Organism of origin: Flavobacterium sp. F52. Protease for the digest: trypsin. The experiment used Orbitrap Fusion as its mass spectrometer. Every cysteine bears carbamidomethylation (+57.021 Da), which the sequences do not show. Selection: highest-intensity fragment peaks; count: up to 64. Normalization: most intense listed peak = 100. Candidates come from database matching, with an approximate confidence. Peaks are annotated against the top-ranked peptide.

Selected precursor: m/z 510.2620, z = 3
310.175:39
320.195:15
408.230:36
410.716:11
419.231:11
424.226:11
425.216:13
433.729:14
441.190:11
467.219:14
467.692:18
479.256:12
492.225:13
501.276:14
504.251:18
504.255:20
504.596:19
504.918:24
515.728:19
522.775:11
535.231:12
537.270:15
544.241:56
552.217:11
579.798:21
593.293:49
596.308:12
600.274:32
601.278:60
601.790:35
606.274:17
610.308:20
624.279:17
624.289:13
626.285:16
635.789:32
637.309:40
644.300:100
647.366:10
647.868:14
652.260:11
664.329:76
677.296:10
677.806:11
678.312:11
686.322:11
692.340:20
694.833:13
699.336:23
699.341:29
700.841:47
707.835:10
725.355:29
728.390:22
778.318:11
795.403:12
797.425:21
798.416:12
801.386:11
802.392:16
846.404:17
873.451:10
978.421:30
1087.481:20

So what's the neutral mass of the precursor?
It comes to 1527.764 Da, via (m/z − 1.00728) × 3.

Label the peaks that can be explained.
310.175 → y2 +YK
593.293 → y5 +GPE
664.329 → y6 +A
801.386 → y7 +H
515.728 → y9(2+) +ND
1087.481 → y10 +G
544.241 → y10(2+)
644.300 → y12(2+) +SI
700.841 → y13(2+) +I
728.390 → b7
610.308 → b12(2+)
535.231 → y10-H2O(2+)
635.789 → y12-NH3(2+)
424.226 → b8-H2O(2+)
537.270 → b11-NH3(2+)
601.790 → b12-NH3(2+)
504.255 → precursor-H2O(3+)

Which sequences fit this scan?
KISIGNDHAGPEYK
Probability correct: 0.99

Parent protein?
Ribose 5-phosphate isomerase B (SAMN02927916_0892, A0ABY0LB64, Flavobacterium anhuiense), residues 2 to 15 (other genes whose proteins hold it: 1).

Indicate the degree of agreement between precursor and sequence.
Theoretical m/z 510.2633; mass error -2.6 ppm.

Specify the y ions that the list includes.
y2, y5, y6, y7, y9, y10, y12 and y13.